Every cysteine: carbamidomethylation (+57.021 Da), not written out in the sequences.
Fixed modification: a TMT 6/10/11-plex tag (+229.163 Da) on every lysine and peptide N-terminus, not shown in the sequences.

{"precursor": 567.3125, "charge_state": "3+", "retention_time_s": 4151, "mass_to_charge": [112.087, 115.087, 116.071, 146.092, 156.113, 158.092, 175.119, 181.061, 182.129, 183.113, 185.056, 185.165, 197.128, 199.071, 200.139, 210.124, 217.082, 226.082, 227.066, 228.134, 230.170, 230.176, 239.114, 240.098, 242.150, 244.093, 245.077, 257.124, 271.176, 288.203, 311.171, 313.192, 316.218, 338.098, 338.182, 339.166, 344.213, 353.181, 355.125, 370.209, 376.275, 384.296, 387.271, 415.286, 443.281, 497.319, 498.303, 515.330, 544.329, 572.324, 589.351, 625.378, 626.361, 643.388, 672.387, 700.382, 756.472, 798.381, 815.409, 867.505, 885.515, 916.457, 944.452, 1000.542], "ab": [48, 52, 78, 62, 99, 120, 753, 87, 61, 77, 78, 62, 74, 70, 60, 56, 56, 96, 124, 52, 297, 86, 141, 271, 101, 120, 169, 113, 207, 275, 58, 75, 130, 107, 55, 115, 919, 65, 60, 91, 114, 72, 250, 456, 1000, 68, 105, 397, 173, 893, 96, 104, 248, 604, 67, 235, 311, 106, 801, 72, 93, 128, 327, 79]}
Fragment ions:
y(1) +R: 175.119
y(2) +I: 288.203
y(3) +V: 387.271
y(4) +Q: 515.330
y(5) +Q: 643.388
y(6) +L: 756.472
y(7) +E: 885.515
y(8) +D: 1000.542
b(1) +N: 344.213
b(2) +V: 443.281
b(3) +E: 572.324
b(4) +Q: 700.382
b(5) +D: 815.409
b(6) +E: 944.452
y(1)-NH3: 158.092
y(2)-NH3: 271.176
y(4)-H2O: 497.319
y(4)-NH3: 498.303
y(5)-NH3: 626.361
y(7)-H2O: 867.505
b(5)-NH3: 798.381
a(1): 316.218
a(2): 415.286
a(3): 544.329
a(4): 672.387
a(6): 916.457
QV-CO internal: 200.139
DE-CO internal: 217.082
DE-H2O internal: 227.066
QV internal: 228.134
LQ internal: 242.150
QD internal: 244.093
DE internal: 245.077
QQ internal: 257.124
LQQ internal: 370.209
imm R-NH3: 112.087
intact tag: 230.170
Call: NVEQDELQQVIR, probability 99%
Chemical formula: C69[13C]4H123N20[15N]O25 | Explained intensity: 81% | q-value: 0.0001 | Taxon: Homo sapiens | Order not fixed by the main ion series: none

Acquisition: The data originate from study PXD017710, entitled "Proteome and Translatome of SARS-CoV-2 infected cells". Sample origin: Homo sapiens. The sample: run type: fraction series; material: cells; fraction: 1. Protease used: trypsin. Note that the data were acquired on Q Exactive HF with HCD fragmentation.